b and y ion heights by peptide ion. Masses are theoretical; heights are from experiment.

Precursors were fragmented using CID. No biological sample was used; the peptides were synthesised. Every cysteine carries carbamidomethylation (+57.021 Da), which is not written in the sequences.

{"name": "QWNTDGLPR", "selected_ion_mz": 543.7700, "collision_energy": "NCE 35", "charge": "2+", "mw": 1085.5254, "ions": {"175.119": [7, "y_1"], "221.642": [4, "y_4++"], "272.172": [100, "y_2"], "315.145": [11, "b_2"], "385.256": [9, "y_3"], "386.701": [9, "y_7++"], "429.188": [5, "b_3"], "442.277": [52, "y_4"], "479.741": [3, "y_8++"], "530.236": [4, "b_4"], "557.304": [33, "y_5"], "645.263": [8, "b_5"], "658.352": [24, "y_6"], "772.395": [27, "y_7"], "815.368": [20, "b_7"], "912.421": [1, "b_8"], "958.474": [4, "y_8"]}}

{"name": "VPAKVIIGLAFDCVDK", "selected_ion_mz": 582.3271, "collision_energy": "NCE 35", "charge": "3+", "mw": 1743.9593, "ions": {"197.128": [2, "b_2"], "262.140": [5, "y_2"], "361.208": [6, "y_3"], "389.763": [7, "b_8++"], "392.171": [21, "y_6++"], "396.261": [7, "b_4"], "427.689": [22, "y_7++"], "446.305": [46, "b_9++"], "481.823": [47, "b_10++"], "484.231": [9, "y_8++"], "495.329": [3, "b_5"], "512.742": [9, "y_9++"], "521.239": [11, "y_4"], "555.358": [28, "b_11++"], "569.284": [11, "y_10++"], "608.413": [7, "b_6"], "612.871": [6, "b_12++"], "636.266": [41, "y_5"], "675.360": [3, "y_12++"], "692.886": [4, "b_13++"], "721.497": [16, "b_7"], "739.408": [3, "y_13++"], "742.421": [11, "b_14++"], "774.926": [12, "y_14++"], "778.519": [20, "b_8"], "783.334": [100, "y_6"], "799.934": [25, "b_15++"], "823.453": [26, "y_15++"], "854.371": [49, "y_7"], "891.603": [16, "b_9"], "962.640": [11, "b_10"], "967.455": [3, "y_8"], "1024.477": [7, "y_9"]}}

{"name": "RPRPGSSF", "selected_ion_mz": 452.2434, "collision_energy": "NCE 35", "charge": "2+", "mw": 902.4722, "ions": {"166.086": [28, "y_1"], "253.118": [20, "y_2"], "254.161": [56, "b_2"], "282.672": [8, "b_5++"], "326.188": [16, "b_6++"], "340.150": [4, "y_3"], "369.704": [100, "b_7++"], "374.193": [64, "y_7++"], "397.172": [8, "y_4"], "410.262": [32, "b_3"], "494.225": [44, "y_5"], "564.336": [8, "b_5"], "650.326": [40, "y_6"], "651.369": [16, "b_6"], "747.378": [76, "y_7"]}}

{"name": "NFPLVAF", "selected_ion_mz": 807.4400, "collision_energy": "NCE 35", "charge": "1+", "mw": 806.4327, "ions": {"336.192": [3, "y_3"], "359.171": [3, "b_3"], "472.255": [12, "b_4"], "546.329": [100, "y_5"], "571.324": [80, "b_5"], "642.361": [92, "b_6"], "693.397": [5, "y_6"]}}

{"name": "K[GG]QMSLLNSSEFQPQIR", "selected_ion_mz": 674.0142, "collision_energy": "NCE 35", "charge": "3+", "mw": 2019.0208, "ions": {"257.161": [4, "y_4++"], "288.203": [2, "y_2"], "321.190": [1, "y_5++"], "371.204": [2, "b_2"], "394.724": [6, "y_6++"], "416.262": [2, "y_3"], "459.246": [1, "y_7++"], "465.247": [2, "b_7++"], "502.244": [4, "b_3"], "502.762": [2, "y_8++"], "508.763": [4, "b_8++"], "513.314": [100, "y_4"], "546.278": [4, "y_9++"], "552.279": [4, "b_9++"], "589.276": [2, "b_4"], "603.299": [6, "y_10++"], "616.801": [33, "b_10++"], "641.373": [25, "y_5"], "659.841": [5, "y_11++"], "690.335": [8, "b_11++"], "702.360": [6, "b_5"], "716.383": [2, "y_12++"], "754.364": [87, "b_12++"], "759.899": [2, "y_13++"], "788.441": [35, "y_6"], "802.891": [2, "b_13++"], "815.444": [11, "b_6"], "825.419": [2, "y_14++"], "866.920": [2, "b_14++"], "889.449": [2, "y_15++"], "917.484": [10, "y_7"], "923.462": [9, "b_15++"], "929.487": [5, "b_7"], "1004.516": [5, "y_8"], "1016.519": [3, "b_8"], "1091.548": [2, "y_9"], "1103.551": [2, "b_9"], "1232.594": [4, "b_10"], "1507.721": [1, "b_12"]}}

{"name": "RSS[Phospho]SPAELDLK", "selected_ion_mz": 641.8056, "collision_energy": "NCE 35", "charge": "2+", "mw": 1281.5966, "ions": {"244.140": [16, "b_2"], "260.197": [26, "y_2"], "298.115": [3, "b_5++"], "309.179": [1, "y_5++"], "333.634": [2, "b_6++"], "344.697": [3, "y_6++"], "375.224": [9, "y_3"], "393.224": [5, "y_7++"], "398.155": [11, "b_7++"], "411.139": [7, "b_3"], "436.740": [10, "y_8++"], "454.697": [31, "b_8++"], "488.308": [13, "y_4"], "498.171": [14, "b_4"], "512.211": [15, "b_9++"], "520.239": [100, "y_9++"], "563.755": [2, "y_10++"], "568.753": [14, "b_10++"], "595.224": [9, "b_5"], "617.350": [14, "y_5"], "666.261": [4, "b_6"], "688.388": [9, "y_6"], "785.440": [16, "y_7"], "795.303": [16, "b_7"], "872.472": [20, "y_8"], "908.387": [14, "b_8"], "1023.414": [31, "b_9"], "1039.471": [8, "y_9"], "1126.503": [5, "y_10"], "1136.498": [16, "b_10"]}}

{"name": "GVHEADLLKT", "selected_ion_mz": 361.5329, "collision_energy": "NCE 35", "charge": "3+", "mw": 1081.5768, "ions": {"120.066": [14, "y_1"], "181.126": [8, "y_3++"], "237.668": [48, "y_4++"], "248.160": [55, "y_2"], "294.156": [3, "b_3"], "295.181": [17, "y_5++"], "305.135": [100, "b_6++"], "330.700": [6, "y_6++"], "361.245": [2, "y_3"], "395.221": [25, "y_7++"], "418.219": [9, "b_8++"], "423.199": [6, "b_4"], "463.751": [9, "y_8++"], "474.329": [68, "y_4"], "482.267": [12, "b_9++"], "494.236": [20, "b_5"], "513.285": [3, "y_9++"], "589.356": [22, "y_5"], "609.263": [38, "b_6"], "722.347": [5, "b_7"], "835.431": [6, "b_8"]}}

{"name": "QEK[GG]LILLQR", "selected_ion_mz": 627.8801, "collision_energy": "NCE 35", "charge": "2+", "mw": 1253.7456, "ions": {"258.108": [2, "b_2"], "303.178": [28, "y_2"], "363.711": [1, "b_5++"], "416.262": [53, "y_3"], "420.253": [2, "b_6++"], "499.329": [10, "y_7++"], "500.246": [16, "b_3"], "529.346": [100, "y_4"], "563.851": [11, "y_8++"], "613.330": [7, "b_4"], "642.430": [41, "y_5"], "726.414": [9, "b_5"], "755.514": [28, "y_6"], "839.499": [6, "b_6"], "952.583": [7, "b_7"], "997.652": [5, "y_7"], "1080.641": [40, "b_8"]}}

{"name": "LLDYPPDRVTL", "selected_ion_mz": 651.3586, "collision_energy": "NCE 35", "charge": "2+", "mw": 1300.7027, "ions": {"227.175": [4, "b_2"], "233.150": [3, "y_2"], "332.218": [3, "y_3"], "342.202": [16, "b_3"], "399.229": [9, "y_7++"], "480.761": [5, "y_8++"], "485.753": [10, "b_8++"], "488.319": [3, "y_4"], "505.266": [15, "b_4"], "535.287": [8, "b_9++"], "538.275": [5, "y_9++"], "585.811": [100, "b_10++"], "594.817": [15, "y_10++"], "602.318": [11, "b_5"], "603.346": [3, "y_5"], "700.399": [6, "y_6"], "797.452": [56, "y_7"], "814.398": [2, "b_7"], "960.515": [7, "y_8"], "970.499": [3, "b_8"], "1069.568": [8, "b_9"], "1075.542": [9, "y_9"], "1170.615": [3, "b_10"]}}

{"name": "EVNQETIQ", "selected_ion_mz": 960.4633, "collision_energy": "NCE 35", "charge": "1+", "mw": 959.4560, "ions": {"471.220": [5, "b_4"], "490.251": [3, "y_4"], "600.262": [21, "b_5"], "618.309": [5, "y_5"], "701.310": [18, "b_6"], "732.352": [12, "y_6"], "814.394": [100, "b_7"]}}

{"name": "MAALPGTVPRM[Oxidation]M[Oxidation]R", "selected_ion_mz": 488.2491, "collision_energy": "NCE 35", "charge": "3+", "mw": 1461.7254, "ions": {"175.119": [6, "y_1"], "203.085": [8, "b_2"], "274.122": [16, "b_3"], "313.149": [1, "y_4++"], "322.154": [2, "y_2"], "387.206": [15, "b_4"], "411.210": [8, "y_6++"], "461.733": [1, "y_7++"], "469.190": [2, "y_3"], "538.771": [100, "y_9++"], "595.313": [14, "y_10++"], "630.831": [77, "y_11++"], "642.328": [8, "b_7"], "644.814": [3, "b_12++"], "666.350": [31, "y_12++"], "722.344": [2, "y_5"]}}